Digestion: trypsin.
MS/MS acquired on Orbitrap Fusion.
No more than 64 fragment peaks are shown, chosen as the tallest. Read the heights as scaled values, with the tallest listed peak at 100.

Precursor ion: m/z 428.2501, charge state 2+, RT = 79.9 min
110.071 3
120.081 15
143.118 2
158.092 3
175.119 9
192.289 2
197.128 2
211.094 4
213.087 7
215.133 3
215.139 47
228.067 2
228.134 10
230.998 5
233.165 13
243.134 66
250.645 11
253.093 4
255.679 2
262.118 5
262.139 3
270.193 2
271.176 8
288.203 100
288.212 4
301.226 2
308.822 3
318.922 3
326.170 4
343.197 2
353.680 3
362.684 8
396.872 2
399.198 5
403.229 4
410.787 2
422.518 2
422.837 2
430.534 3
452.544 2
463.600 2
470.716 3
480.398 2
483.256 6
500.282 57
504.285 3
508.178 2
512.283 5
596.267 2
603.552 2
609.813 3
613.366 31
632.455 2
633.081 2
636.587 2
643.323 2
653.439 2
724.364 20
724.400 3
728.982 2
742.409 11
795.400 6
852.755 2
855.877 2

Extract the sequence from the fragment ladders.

In neutral form, the 2+ precursor at m/z 428.2501 has a mass of 854.486 Da.

Series: y; read from: C-terminus; start: water plus a proton (19.018):
y1 175.119: +156.101 = R
y2 288.203: +113.084 = L/I
y3 403.229: +115.026 = D
y4 500.282: +97.053 = P
y5 613.366: +113.084 = L/I
y6 742.409: +129.043 = E
From: last y ion; to: whole peptide (MH+); difference: 113.08 = L/I

Sequence matched: LEIPDLR (theoretical mass 854.486 Da). The steps do not tell L from I, so the letters chosen there are not shown by the ladders.

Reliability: secure, 99%
Fragment assignments:
ion	m/z
y(1)	175.12
y(2)	288.20
y(3)	403.23
y(4)	500.28
y(4)^2+	250.65
y(5)	613.37
y(6)	742.41
b(2)	243.13
y(1)-NH3	158.09
y(2)-H2O	270.19
y(2)-NH3	271.18
y(4)-NH3	483.26
y(6)-H2O	724.40
a(2)	215.14
internal-PD	213.09
internal-IPD	326.17